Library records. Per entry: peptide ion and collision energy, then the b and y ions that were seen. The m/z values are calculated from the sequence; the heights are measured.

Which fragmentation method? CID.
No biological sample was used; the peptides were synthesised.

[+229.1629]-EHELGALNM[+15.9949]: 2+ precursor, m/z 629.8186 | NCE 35
1093.584 | 15 (b8)
979.541 | 100 (b7)
900.424 | 2 (y8)
866.457 | 72 (b6)
795.420 | 20 (b5)
763.365 | 5 (y7)
738.398 | 52 (b4)
634.323 | 9 (y6)
547.296 | 100 (b8 2+)
521.239 | 15 (y5)
496.272 | 30 (b2)
490.274 | 45 (b7 2+)
464.217 | 5 (y4)
433.732 | 79 (b6 2+)
398.214 | 31 (b5 2+)
393.180 | 18 (y3)
369.703 | 4 (b4 2+)
359.213 | 6 (b1)
280.096 | 33 (y2)

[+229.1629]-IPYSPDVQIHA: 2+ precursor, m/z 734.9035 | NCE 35
1242.693 | 72 (b9)
1129.609 | 31 (b8)
1126.553 | 65 (y10)
1001.551 | 13 (b7)
902.482 | 43 (b6)
866.437 | 3 (y8)
787.455 | 2 (b5)
779.405 | 5 (y7)
690.402 | 100 (b4)
603.370 | 5 (b3)
567.325 | 22 (y5)
563.780 | 1 (y10 2+)
468.257 | 2 (y4)
440.307 | 4 (b2)
343.254 | 33 (b1)
340.198 | 6 (y3)
227.114 | 13 (y2)

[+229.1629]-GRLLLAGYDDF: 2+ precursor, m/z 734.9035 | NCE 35
1073.667 | 1 (b8)
910.604 | 2 (b7)
853.582 | 2 (b6)
782.545 | 3 (b5)
687.262 | 1 (y6)
669.461 | 3 (b4)
652.364 | 100 (b10 2+)
616.225 | 3 (y5)
594.851 | 64 (b9 2+)
559.203 | 3 (y4)
537.337 | 4 (b8 2+)
455.805 | 3 (b7 2+)
427.295 | 3 (b6 2+)
391.776 | 2 (b5 2+)

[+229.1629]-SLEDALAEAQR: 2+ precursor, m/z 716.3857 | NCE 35
1257.652 | 9 (b10)
1129.594 | 10 (b9)
1115.569 | 11 (y10)
1058.557 | 36 (b8)
1002.485 | 13 (y9)
929.514 | 19 (b7)
873.442 | 22 (y8)
858.477 | 23 (b6)
758.416 | 100 (y7)
745.393 | 18 (b5)
687.378 | 7 (y6)
674.356 | 100 (b4)
574.294 | 9 (y5)
559.329 | 19 (b3)
558.288 | 1 (y10 2+)
503.257 | 5 (y4)
430.286 | 9 (b2)
374.215 | 27 (y3)
317.202 | 10 (b1)
303.178 | 1 (y2)
287.651 | 1 (y5 2+)

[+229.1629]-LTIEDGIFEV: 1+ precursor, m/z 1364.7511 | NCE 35
1247.672 | 73 (b9)
1118.630 | 44 (b8)
971.561 | 71 (b7)
858.477 | 44 (b6)
801.456 | 100 (b5)
686.429 | 17 (b4)
557.386 | 9 (b3)
444.302 | 6 (b2)

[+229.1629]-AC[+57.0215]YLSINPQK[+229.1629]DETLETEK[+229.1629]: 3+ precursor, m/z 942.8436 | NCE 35
1775.979 | 2 (y11)
1748.941 | 2 (b11)
1678.926 | 1 (y10)
1550.868 | 7 (y9)
1276.656 | 7 (b9)
1263.662 | 15 (y17 2+)
1226.128 | 30 (b17 2+)
1193.610 | 18 (y8)
1183.646 | 19 (y16 2+)
1161.606 | 7 (b16 2+)
1148.597 | 3 (b8)
1111.082 | 45 (b15 2+)
1102.115 | 11 (y15 2+)
1078.583 | 40 (y7)
1051.544 | 46 (b7)
1046.561 | 19 (b14 2+)
1045.573 | 30 (y14 2+)
1002.057 | 18 (y13 2+)
990.019 | 28 (b13 2+)
949.540 | 7 (y6)
888.493 | 99 (y11 2+)
874.974 | 100 (b11 2+)
848.493 | 20 (y5)
839.967 | 5 (y10 2+)
824.417 | 28 (b5)
817.460 | 28 (b10 2+)
775.938 | 16 (y9 2+)
737.385 | 31 (b4)
735.409 | 24 (y4)
624.301 | 14 (b3)
606.366 | 26 (y3)
597.309 | 4 (y8 2+)
539.795 | 1 (y7 2+)
505.318 | 6 (y2)
461.238 | 9 (b2)
376.276 | 22 (y1)
301.207 | 10 (b1)

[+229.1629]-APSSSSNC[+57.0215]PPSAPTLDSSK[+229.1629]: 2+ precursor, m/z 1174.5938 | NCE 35
1972.912 | 2 (b18)
1950.928 | 1 (y17)
1863.896 | 2 (y16)
1798.848 | 29 (b16)
1776.864 | 3 (y15)
1689.832 | 5 (y14)
1683.821 | 5 (b15)
1602.799 | 4 (y13)
1570.737 | 3 (b14)
1488.757 | 11 (y12)
1372.636 | 41 (b12)
1328.726 | 99 (y11)
1301.599 | 16 (b11)
1231.673 | 20 (y10)
1214.567 | 2 (b10)
1134.620 | 16 (y9)
1117.515 | 7 (b9)
1047.588 | 24 (y8)
1024.494 | 32 (y18 2+)
1020.462 | 69 (b8)
976.551 | 100 (y7)
975.967 | 6 (y17 2+)
932.451 | 1 (y16 2+)
879.498 | 3 (y6)
860.431 | 19 (b7)
778.451 | 7 (y5)
746.388 | 6 (b6)
744.882 | 2 (y12 2+)
665.367 | 15 (y4)
664.867 | 3 (y11 2+)
659.356 | 5 (b5)
572.324 | 3 (b4)
550.340 | 50 (y3)
485.292 | 3 (b3)
463.308 | 4 (y2)
376.276 | 5 (y1)

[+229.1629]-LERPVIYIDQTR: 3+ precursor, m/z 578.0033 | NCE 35
1104.605 | 9 (y9)
1100.667 | 2 (b7)
937.603 | 1 (b6)
908.484 | 8 (y7)
795.400 | 19 (y6)
779.446 | 19 (b11 2+)
728.922 | 12 (b10 2+)
695.378 | 3 (y11 2+)
664.892 | 100 (b9 2+)
632.336 | 10 (y5)
630.857 | 5 (y10 2+)
628.398 | 8 (b3)
607.379 | 13 (b8 2+)
552.806 | 4 (y9 2+)
550.837 | 14 (b7 2+)
519.252 | 11 (y4)
504.280 | 2 (y8 2+)
472.297 | 8 (b2)
412.763 | 4 (b5 2+)
404.225 | 66 (y3)
343.254 | 5 (b1)
314.703 | 17 (b3 2+)
175.119 | 3 (y1)

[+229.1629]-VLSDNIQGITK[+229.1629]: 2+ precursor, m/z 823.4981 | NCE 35
1317.758 | 42 (y10)
1270.720 | 16 (b10)
1204.673 | 37 (y9)
1169.673 | 31 (b9)
1117.641 | 16 (y8)
1056.589 | 13 (b8)
1002.615 | 84 (y7)
999.567 | 29 (b7)
888.572 | 12 (y6)
871.509 | 32 (b6)
775.488 | 31 (y5)
758.425 | 38 (b5)
647.429 | 44 (y4)
644.382 | 100 (b4)
590.407 | 7 (y3)
529.355 | 14 (b3)
501.811 | 1 (y7 2+)
477.323 | 42 (y2)
442.323 | 23 (b2)
376.276 | 22 (y1)
329.239 | 22 (b1)

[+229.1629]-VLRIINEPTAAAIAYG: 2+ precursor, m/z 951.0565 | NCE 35
1591.973 | 1 (b13)
1478.889 | 5 (b12)
1407.852 | 3 (b11)
1336.815 | 3 (b10)
1265.778 | 1 (b9)
1067.677 | 11 (b7)
938.635 | 1 (b6)
913.541 | 22 (b15 2+)
834.436 | 3 (y9)
832.009 | 100 (b14 2+)
824.592 | 3 (b5)
796.490 | 71 (b13 2+)
739.948 | 93 (b12 2+)
704.430 | 37 (b11 2+)
668.911 | 10 (b10 2+)
633.393 | 2 (b9 2+)

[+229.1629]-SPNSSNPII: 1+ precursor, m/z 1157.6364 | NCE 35
1026.542 | 65 (b8)
913.458 | 15 (b7)
841.441 | 37 (y8)
816.405 | 100 (b6)
702.362 | 15 (b5)
615.330 | 8 (b4)
528.298 | 5 (b3)

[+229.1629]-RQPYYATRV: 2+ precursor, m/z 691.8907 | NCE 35
1109.594 | 2 (b7)
1008.546 | 4 (b6)
997.510 | 26 (y8)
937.509 | 2 (b5)
869.452 | 16 (y7)
633.351 | 100 (b8 2+)
609.336 | 2 (y5)
555.301 | 4 (b7 2+)
514.330 | 6 (b2)
504.777 | 6 (b6 2+)
469.258 | 2 (b5 2+)
446.272 | 4 (y4)
387.727 | 2 (b4 2+)
386.271 | 14 (b1)
375.235 | 2 (y3)

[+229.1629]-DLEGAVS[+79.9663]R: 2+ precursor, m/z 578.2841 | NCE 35
981.449 | 14 (b7)
814.451 | 23 (b6)
811.371 | 17 (y7)
715.382 | 22 (b5)
698.287 | 4 (y6)
644.345 | 16 (b4)
587.324 | 81 (b3)
569.244 | 100 (y5)
512.223 | 16 (y4)
458.281 | 16 (b2)
441.186 | 5 (y3)
406.189 | 3 (y7 2+)
349.647 | 2 (y6 2+)
345.197 | 46 (b1)
342.117 | 12 (y2)
285.126 | 1 (y5 2+)
256.615 | 3 (y4 2+)
175.119 | 14 (y1)

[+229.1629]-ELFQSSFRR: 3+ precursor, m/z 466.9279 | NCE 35
1068.556 | 3 (b7)
921.488 | 3 (b6)
834.456 | 4 (b5)
780.411 | 1 (y6)
747.424 | 19 (b4)
652.353 | 16 (y5)
619.365 | 73 (b3)
612.832 | 100 (b8 2+)
565.320 | 11 (y4)
520.785 | 39 (y8 2+)
478.288 | 7 (y3)
472.297 | 71 (b2)
390.709 | 9 (y6 2+)
359.213 | 38 (b1)
331.220 | 7 (y2)
326.680 | 13 (y5 2+)
283.164 | 7 (y4 2+)
239.648 | 3 (y3 2+)
175.119 | 28 (y1)